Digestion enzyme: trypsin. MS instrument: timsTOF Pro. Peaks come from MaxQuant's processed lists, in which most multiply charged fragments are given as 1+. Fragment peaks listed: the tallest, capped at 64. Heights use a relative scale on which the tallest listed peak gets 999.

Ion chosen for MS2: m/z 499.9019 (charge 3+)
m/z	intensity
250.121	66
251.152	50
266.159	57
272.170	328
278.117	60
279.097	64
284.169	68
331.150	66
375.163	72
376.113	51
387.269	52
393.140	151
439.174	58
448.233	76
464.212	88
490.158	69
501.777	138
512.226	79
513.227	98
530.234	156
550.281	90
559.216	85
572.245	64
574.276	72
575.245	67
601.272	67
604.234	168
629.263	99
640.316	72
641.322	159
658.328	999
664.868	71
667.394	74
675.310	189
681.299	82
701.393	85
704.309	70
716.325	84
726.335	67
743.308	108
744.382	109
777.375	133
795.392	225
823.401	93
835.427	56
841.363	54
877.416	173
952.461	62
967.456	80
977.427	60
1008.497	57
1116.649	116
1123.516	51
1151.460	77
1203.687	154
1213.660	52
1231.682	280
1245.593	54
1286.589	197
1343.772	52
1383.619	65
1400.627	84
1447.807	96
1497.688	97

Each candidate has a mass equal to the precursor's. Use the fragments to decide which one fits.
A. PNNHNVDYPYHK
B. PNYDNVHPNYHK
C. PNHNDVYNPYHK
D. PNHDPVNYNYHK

Answer: B (PNYDNVHPNYHK).

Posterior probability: 0.99
Identified fragments:
266.159: y2-18
284.169: y2
375.163: b3
393.140: int. NYD
512.226: int. HPNY
604.234: b5
658.328: y5
795.392: y6
1008.497: y8
1123.516: y9
1286.589: y10
1383.619: y11-17
1400.627: y11
1497.688: parent